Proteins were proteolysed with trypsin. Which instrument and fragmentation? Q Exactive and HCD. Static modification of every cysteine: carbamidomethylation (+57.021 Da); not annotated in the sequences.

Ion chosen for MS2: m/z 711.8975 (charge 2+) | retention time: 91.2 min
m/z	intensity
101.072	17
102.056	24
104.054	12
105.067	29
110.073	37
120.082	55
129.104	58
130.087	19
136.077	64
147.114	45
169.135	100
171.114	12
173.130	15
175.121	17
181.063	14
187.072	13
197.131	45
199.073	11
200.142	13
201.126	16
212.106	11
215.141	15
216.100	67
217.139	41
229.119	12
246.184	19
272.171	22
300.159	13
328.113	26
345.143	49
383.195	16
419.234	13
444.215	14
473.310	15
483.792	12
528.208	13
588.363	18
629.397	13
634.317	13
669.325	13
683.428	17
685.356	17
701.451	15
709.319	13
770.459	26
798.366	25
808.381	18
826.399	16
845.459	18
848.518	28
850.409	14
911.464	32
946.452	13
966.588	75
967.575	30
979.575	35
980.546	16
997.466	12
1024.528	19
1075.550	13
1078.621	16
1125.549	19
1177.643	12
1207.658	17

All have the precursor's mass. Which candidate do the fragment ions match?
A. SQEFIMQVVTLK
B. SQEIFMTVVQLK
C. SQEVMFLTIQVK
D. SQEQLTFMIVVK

(C)

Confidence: 99%
Identified fragments:
147.11: y(1) +K
246.18: y(2) +V
588.36: y(5) +TIQ
701.45: y(6) +L
848.52: y(7) +F
979.58: y(8) +M
1078.62: y(9) +V
1207.66: y(10) +E
216.10: b(2) +SQ
345.14: b(3) +E
444.22: b(4) +V
129.10: y(1)-H2O
130.09: y(1)-NH3
199.07: b(2)-NH3
328.11: b(3)-NH3
101.07: imm Q
102.06: imm E
104.05: imm M
120.08: imm F